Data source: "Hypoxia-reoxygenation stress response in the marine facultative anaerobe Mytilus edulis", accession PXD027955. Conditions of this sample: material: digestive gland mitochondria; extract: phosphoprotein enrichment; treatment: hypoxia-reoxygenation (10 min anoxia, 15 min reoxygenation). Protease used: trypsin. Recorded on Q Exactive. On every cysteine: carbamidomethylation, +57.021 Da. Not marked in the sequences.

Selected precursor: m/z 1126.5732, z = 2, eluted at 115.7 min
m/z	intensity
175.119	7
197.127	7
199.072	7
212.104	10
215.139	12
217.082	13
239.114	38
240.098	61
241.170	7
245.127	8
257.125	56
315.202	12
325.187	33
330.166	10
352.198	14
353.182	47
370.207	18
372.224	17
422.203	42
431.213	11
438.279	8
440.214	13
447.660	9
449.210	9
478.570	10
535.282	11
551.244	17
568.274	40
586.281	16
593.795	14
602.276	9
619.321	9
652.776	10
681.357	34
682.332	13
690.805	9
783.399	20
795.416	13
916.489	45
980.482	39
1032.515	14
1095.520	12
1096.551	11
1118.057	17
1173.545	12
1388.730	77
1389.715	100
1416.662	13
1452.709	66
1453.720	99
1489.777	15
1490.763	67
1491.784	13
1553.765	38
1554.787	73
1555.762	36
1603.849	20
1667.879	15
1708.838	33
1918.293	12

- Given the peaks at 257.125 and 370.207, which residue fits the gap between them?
  Subtraction gives 113.082, which matches the residue mass of leucine or isoleucine (L/I) (113.084).

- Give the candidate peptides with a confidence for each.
  QQISEITPFIDGQLM(ox)YGPAK
P(correct): 90%

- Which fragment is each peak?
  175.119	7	none
197.127	7	none
199.072	7	none
212.104	10	none
215.139	12	none
217.082	13	none
239.114	38	b2-H2O
240.098	61	b2-NH3
241.170	7	none
245.127	8	none
257.125	56	b2
315.202	12	y3
325.187	33	none
330.166	10	int(ISE)
352.198	14	b3-H2O
353.182	47	b3-NH3
370.207	18	b3
372.224	17	y4
422.203	42	none
431.213	11	int(SEIT)
438.279	8	none
440.214	13	b4-NH3
447.660	9	none
449.210	9	none
478.570	10	none
535.282	11	y5
551.244	17	none
568.274	40	b5-H2O
586.281	16	b5
593.795	14	none
602.276	9	none
619.321	9	none
652.776	10	none
681.357	34	b6-H2O
682.332	13	y6
690.805	9	none
783.399	20	b7-NH3
795.416	13	y7
916.489	45	y9-CH4SO
980.482	39	y9
1032.515	14	none
1095.520	12	y10
1096.551	11	none
1118.057	17	prec-NH3^2
1173.545	12	none
1388.730	77	none
1389.715	100	none
1416.662	13	none
1452.709	66	y13
1453.720	99	y13 isotope
1489.777	15	none
1490.763	67	none
1491.784	13	none
1553.765	38	y14
1554.787	73	none
1555.762	36	none
1603.849	20	none
1667.879	15	none
1708.838	33	none
1918.293	12	none

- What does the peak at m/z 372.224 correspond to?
  m/z 372.224, ion y4, the last 4 residues (GPAK), charge 1+.